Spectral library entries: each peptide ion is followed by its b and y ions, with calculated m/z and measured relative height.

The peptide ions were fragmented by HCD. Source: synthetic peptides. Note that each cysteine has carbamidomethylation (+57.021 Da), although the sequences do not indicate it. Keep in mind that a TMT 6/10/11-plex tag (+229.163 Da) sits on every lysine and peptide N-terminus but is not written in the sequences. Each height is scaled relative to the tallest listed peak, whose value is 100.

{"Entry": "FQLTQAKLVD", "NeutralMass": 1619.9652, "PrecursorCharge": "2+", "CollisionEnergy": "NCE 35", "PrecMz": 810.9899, "Mz": [377.239, 505.297, 618.381, 638.395, 694.937, 703.455, 719.429, 744.471, 774.492, 847.488, 902.551, 918.525, 1003.599, 1116.683, 1244.741], "abundance": [42, 52, 28, 92, 100, 21, 18, 67, 20, 24, 12, 24, 23, 11, 11], "ion": ["b1", "b2", "b3", "b7²⁺", "b8²⁺", "y4", "b4", "b9²⁺", "y5", "b5", "y6", "b6", "y7", "y8", "y9"]}

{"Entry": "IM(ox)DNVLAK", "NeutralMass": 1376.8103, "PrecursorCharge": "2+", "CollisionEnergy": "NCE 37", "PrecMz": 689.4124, "Mz": [343.254, 376.276, 447.313, 490.290, 560.397, 605.317, 659.465, 719.360, 773.508, 818.428, 888.535, 931.512, 1002.549, 1035.571], "abundance": [100, 95, 95, 8, 89, 30, 29, 19, 95, 22, 29, 16, 13, 8], "ion": ["b1", "y1", "y2", "b2", "y3", "b3", "y4", "b4", "y5", "b5", "y6", "b6", "b7", "y7"]}

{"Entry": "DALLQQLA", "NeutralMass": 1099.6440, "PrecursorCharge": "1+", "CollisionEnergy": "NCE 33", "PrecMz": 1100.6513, "Mz": [203.139, 345.197, 416.234, 529.318, 642.402, 770.461, 898.520, 1011.604], "abundance": [2, 33, 67, 100, 56, 37, 25, 7], "ion": ["y2", "b1", "b2", "b3", "b4", "b5", "b6", "b7"]}